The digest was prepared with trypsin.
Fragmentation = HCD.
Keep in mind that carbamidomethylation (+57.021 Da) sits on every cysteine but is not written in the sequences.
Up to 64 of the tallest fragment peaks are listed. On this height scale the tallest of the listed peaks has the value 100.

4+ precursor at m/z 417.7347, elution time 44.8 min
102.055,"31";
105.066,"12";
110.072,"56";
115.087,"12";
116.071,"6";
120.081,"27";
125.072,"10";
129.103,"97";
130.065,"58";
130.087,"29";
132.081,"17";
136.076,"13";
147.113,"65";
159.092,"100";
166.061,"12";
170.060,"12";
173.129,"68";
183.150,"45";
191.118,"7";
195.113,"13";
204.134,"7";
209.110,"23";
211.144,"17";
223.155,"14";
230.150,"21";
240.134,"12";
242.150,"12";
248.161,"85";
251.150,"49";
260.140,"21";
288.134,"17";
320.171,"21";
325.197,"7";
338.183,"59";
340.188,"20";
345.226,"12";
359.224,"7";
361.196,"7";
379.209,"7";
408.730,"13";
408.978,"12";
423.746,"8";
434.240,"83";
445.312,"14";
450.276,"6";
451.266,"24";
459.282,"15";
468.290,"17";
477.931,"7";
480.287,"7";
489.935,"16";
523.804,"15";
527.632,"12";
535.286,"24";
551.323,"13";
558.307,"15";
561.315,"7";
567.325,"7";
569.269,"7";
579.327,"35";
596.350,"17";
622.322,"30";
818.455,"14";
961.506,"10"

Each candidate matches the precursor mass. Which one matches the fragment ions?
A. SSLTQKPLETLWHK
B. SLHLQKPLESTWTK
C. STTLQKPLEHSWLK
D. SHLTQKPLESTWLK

Option B.

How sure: 99%
Fragment assignments: 102.055 = imm E, 110.072 = imm H, 116.071 = y2-NH3++, 129.103 = y1-H2O, 130.087 = y1-NH3, 147.113 = y1, 159.092 = imm W, 173.129 = a2, 183.150 = int(PL-CO), 209.110 = y3-NH3++, 211.144 = int(PL), 223.155 = int(LH-CO), 230.150 = y2-H2O, 242.150 = int(LQ), 248.161 = y2, 251.150 = int(LH), 260.140 = int(TW-CO), 288.134 = int(TW), 320.171 = b3-H2O, 338.183 = b3, 340.188 = int(PLE), 379.209 = int(HLQ), 434.240 = y3, 450.276 = b8-H2O++, 451.266 = b4, 459.282 = b8++, 489.935 = y12+++, 523.804 = b9++, 527.632 = y13+++, 535.286 = y4, 561.315 = b5-H2O, 567.325 = b10++, 579.327 = b5, 622.322 = y5, 961.506 = y8